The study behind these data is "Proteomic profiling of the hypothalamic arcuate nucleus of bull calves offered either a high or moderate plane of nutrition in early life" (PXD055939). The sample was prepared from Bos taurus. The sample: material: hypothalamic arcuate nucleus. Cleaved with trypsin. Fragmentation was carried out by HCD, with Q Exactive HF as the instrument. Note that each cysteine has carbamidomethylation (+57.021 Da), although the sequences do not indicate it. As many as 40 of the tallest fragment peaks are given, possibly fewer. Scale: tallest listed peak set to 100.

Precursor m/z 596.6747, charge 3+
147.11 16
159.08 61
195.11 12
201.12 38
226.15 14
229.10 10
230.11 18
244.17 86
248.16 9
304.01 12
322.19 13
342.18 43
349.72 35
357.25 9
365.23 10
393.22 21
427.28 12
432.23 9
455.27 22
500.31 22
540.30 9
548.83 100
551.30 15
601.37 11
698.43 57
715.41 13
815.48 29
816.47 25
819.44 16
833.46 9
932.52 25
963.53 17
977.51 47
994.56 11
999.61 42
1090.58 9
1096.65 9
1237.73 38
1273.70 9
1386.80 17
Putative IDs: {"SAAAIHPSLEIPMLIPK": "firm"}
Molecular formula: C82H138N20O22S
Calculated mass: 1787.0015 Da
Share of listed intensity explained: 61%
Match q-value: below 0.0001
Protein: Phosphoribosyl pyrophosphate synthase-associated protein 2 (PRPSAP2, A2VDS0)
Protein positions: 233-249
Ion assignments:
m/z 147.11: y1
m/z 159.08: b2
m/z 201.12: internal SL
m/z 226.15: y2-H2O
m/z 229.10: internal PM
m/z 230.11: b3
m/z 244.17: y2
m/z 322.19: internal AIH
m/z 342.18: internal IPM
m/z 349.72: y6(2+)
m/z 357.25: y3
m/z 393.22: internal AAIH
m/z 455.27: internal IPML
m/z 540.30: internal PSLEI
m/z 551.30: b6
m/z 601.37: y5
m/z 698.43: y6
m/z 815.48: y15(2+)
m/z 977.51: b10
m/z 1237.73: y11